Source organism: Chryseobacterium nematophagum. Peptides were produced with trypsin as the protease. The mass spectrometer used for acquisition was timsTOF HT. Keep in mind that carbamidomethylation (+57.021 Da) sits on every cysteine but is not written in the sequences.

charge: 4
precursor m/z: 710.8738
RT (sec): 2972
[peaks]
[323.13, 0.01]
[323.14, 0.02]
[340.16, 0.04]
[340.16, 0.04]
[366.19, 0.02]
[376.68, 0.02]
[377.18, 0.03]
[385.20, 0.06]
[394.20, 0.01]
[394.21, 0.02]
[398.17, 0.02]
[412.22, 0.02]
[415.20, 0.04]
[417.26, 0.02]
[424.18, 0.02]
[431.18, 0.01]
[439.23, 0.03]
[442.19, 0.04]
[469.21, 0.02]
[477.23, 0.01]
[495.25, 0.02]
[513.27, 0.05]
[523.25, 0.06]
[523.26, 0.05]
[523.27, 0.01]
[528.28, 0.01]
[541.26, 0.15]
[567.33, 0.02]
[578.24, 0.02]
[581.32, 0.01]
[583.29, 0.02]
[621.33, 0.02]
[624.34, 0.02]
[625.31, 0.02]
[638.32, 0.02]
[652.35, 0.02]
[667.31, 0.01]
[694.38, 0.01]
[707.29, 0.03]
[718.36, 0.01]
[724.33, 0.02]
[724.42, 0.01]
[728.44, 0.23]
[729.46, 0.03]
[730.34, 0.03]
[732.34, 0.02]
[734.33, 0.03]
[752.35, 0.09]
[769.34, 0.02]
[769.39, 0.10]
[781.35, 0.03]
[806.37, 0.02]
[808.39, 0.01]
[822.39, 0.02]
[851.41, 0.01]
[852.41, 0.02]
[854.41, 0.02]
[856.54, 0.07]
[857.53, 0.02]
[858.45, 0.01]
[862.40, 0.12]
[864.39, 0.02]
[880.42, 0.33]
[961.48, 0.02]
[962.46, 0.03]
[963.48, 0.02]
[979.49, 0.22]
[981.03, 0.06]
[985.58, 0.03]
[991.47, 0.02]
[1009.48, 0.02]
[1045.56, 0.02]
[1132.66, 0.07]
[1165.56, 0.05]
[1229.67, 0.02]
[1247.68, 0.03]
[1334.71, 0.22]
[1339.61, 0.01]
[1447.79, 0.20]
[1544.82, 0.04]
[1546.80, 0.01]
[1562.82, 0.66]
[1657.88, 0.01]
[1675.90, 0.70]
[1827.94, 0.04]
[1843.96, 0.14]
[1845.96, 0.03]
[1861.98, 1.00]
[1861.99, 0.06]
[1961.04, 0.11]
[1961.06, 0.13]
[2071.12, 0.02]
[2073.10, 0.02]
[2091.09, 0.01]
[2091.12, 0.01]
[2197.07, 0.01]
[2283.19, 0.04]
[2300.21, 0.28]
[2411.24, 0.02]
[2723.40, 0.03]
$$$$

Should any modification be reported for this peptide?
No, nothing to report.

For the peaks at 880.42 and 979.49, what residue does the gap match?
Measured gap 99.07 versus residue mass 99.07: a match to valine (V).

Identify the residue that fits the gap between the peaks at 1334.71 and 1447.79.
Observed 113.08, residue mass 113.08, matched to leucine or isoleucine (L/I).

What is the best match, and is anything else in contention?
* VGGPTEPNQVWIDLSDFEKPTINKR (99%)

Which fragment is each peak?
internal-PNQ (340.16); b5-H2O (394.21); b5 (412.22); internal-WID (415.20); y3 (417.26); internal-DLSD (431.18); internal-PNQV (439.23); internal-TEPN (442.19); internal-EPNQ (469.21); a6 (513.27); b6-H2O (523.25); b6 (541.26); y15³⁺ (621.33); y10²⁺ (624.34); internal-PNQVW (625.31); b7 (638.32); internal-PTEPNQ (667.31); y6 (728.44); b8 (752.35); y7 (856.54); b9 (880.42); b10-H2O (961.48); b10-NH3 (962.46); b10 (979.49); y16²⁺ (981.03); y8 (985.58); y9 (1132.66); b11 (1165.56); y10-H2O (1229.67); y10 (1247.68); y11 (1334.71); y12 (1447.79); y13-H2O (1544.82); y13 (1562.82); y14-H2O (1657.88); y14 (1675.90); y15-H2O (1843.96); y15 (1861.98); y16 (1961.06); y17-H2O (2071.12); y19-NH3 (2283.19); y19 (2300.21); y20-H2O (2411.24); y24-H2O (2723.40)

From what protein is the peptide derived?
HmuY protein (D1632_13140, A0A3M7L735), residues 41 to 65.

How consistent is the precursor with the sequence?
The calculated m/z equals 710.8699; accordingly, the error equals +5.5 ppm.

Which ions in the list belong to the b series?
b5, b6, b7, b8, b9, b10 and b11.

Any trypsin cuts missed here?
The missed-cleavage count is 1, with no cut after K24.